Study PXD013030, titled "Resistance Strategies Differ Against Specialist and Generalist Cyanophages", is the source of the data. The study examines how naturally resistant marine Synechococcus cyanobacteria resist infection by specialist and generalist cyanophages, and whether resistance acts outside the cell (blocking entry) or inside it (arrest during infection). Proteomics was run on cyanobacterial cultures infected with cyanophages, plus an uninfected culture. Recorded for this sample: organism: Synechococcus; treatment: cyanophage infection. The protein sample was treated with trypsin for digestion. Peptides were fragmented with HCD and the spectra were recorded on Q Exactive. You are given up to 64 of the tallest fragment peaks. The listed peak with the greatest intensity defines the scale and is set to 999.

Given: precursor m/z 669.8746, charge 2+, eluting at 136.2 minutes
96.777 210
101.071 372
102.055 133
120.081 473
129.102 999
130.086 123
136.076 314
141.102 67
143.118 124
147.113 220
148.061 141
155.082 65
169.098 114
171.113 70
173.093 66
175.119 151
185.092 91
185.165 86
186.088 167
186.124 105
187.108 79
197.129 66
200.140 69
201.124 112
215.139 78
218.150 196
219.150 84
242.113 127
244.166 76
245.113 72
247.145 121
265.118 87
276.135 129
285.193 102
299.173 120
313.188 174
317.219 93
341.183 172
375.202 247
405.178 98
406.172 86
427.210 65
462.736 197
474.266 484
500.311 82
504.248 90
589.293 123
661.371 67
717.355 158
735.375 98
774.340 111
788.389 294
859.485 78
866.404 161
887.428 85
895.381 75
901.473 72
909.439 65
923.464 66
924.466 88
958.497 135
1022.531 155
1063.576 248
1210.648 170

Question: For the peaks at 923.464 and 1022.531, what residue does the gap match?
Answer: The match is valine (V): gap 99.067, residue mass 99.068.

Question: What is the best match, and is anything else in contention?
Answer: KFGFTVENVVAK, very high, 99%

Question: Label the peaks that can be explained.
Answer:
147.113: y1+
218.150: y2+
317.219: y3+
859.485: y8+
1063.576: y10+
1210.648: y11+
923.464: b8+
1022.531: b9+
129.102: y1-H2O+
130.086: y1-NH3+
200.140: y2-H2O+
201.124: y2-NH3+
313.188: internal-NVV
102.055: imm. E
120.081: imm. F

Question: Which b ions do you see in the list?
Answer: b8 and b9.

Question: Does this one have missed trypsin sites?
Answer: 1, after K1.